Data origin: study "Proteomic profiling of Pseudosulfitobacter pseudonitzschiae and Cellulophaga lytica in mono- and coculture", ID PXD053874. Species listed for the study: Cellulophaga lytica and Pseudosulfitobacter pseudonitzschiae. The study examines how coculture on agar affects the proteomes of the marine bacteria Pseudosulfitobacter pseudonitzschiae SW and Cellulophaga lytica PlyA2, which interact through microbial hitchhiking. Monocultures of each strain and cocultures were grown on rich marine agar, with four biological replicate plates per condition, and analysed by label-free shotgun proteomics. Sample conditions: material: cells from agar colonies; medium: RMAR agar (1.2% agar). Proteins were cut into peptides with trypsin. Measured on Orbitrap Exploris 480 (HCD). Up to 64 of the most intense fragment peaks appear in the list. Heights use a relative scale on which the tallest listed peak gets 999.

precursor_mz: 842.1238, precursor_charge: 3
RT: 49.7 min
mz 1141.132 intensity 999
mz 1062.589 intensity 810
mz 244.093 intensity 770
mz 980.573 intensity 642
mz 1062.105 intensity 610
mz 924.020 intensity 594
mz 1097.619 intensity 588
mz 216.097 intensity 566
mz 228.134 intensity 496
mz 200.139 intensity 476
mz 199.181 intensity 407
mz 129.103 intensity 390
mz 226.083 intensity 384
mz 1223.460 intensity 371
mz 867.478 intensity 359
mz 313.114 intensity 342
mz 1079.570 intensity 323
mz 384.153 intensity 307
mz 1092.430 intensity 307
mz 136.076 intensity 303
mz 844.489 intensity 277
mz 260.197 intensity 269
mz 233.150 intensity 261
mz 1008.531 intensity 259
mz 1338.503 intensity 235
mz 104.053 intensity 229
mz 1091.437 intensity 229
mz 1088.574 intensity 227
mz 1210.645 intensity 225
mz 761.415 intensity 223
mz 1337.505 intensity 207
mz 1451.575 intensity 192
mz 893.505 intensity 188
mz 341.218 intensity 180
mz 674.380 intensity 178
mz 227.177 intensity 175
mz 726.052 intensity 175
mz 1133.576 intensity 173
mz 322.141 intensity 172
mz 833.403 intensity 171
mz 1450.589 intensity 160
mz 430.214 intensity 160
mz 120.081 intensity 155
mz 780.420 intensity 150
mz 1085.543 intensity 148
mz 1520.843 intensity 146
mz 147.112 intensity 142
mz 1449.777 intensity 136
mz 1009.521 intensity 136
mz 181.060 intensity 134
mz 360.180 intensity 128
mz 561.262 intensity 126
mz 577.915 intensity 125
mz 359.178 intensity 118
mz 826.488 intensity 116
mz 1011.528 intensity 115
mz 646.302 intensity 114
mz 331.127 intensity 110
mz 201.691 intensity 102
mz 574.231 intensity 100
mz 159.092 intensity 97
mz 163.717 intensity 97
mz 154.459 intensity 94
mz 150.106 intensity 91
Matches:
#1 NESAYLINVAEKLADIYNKDIK - 90%
Formula: C113H182N28O37
Monoisotopic mass: 2523.3221 Da
Mass error: +10.9 ppm
Intensity explained: 61%
Bond coverage: 15 of 21
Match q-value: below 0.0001
Observed mass: 2523.350 Da
Interpreted peaks:
y20++	1141.132
b2	244.093
y17++	980.573
y18++	1062.105
y16++	924.020
y19++	1097.619
a2	216.097
internal IN	228.134
internal IN-CO	200.139
internal LI-CO	199.181
y1-H2O	129.103
b2-H2O	226.083
y15++	867.478
b3-H2O	313.114
y9	1079.570
b4-H2O	384.153
immonium Y	136.076
y2	260.197
y8	1008.531
y7	893.505
internal LIN	341.218
internal LI	227.177
internal SAY	322.141
y6	780.420
y13	1520.843
y1	147.112
y12	1449.777
b18++	1011.528
b3	331.127